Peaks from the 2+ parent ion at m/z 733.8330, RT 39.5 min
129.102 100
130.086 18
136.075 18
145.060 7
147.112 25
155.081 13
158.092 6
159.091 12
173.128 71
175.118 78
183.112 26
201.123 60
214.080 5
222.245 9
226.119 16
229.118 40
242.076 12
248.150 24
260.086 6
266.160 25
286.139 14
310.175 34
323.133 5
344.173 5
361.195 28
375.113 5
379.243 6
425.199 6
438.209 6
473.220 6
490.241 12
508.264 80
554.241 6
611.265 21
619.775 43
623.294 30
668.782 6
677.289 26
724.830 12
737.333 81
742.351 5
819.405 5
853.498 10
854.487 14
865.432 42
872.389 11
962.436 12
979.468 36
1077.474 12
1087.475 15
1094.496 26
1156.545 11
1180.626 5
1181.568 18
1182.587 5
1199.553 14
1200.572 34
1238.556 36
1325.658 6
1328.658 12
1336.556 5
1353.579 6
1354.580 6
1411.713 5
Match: LDGSDNKNDFWR
Chance of being right: 99%
Modifications: none; Formula: C63H91N19O22; Monoisotopic mass: 1465.6586 Da; Explained intensity: 56%; Cleavages seen: 11 of 11; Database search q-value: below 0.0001; Precursor neutral mass: 1465.651 Da; Order not shown by the fragments: none
Peaks accounted for:
129.102 100 ?
130.086 18 ?
136.075 18 ?
145.060 7 internal GS
147.112 25 ?
155.081 13 ?
158.092 6 y1-NH3
159.091 12 Imm-W
173.128 71 ?
175.118 78 y1
183.112 26 ?
201.123 60 a2
214.080 5 ?
222.245 9 ?
226.119 16 ?
229.118 40 b2
242.076 12 internal DGS-H2O
248.150 24 ?
260.086 6 internal DGS
266.160 25 ?
286.139 14 b3
310.175 34 ?
323.133 5 ?
344.173 5 y2-NH3
361.195 28 y2
375.113 5 internal DGSD
379.243 6 ?
425.199 6 ?
438.209 6 ?
473.220 6 ?
490.241 12 y7(2+)
508.264 80 y3
554.241 6 ?
611.265 21 y10-NH3(2+)
619.775 43 y10(2+)
623.294 30 y4
668.782 6 y11-NH3(2+)
677.289 26 y11(2+)
724.830 12 p-H2O(2+)
737.333 81 y5
742.351 5 ?
819.405 5 ?
853.498 10 ?
854.487 14 ?
865.432 42 y6
872.389 11 ?
962.436 12 y7-NH3
979.468 36 y7
1077.474 12 y8-NH3
1087.475 15 ?
1094.496 26 y8
1156.545 11 ?
1180.626 5 ?
1181.568 18 ?
1182.587 5 ?
1199.553 14 ?
1200.572 34 ?
1238.556 36 y10
1325.658 6 ?
1328.658 12 ?
1336.556 5 y11-NH3
1353.579 6 y11
1354.580 6 y11+i
1411.713 5 ?

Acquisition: Sample source (organism): Mus musculus. The sample: material: male germ cells; fraction: fraction 1. Protease: trypsin. Fragmentation was carried out by HCD, with Q Exactive HF as the instrument.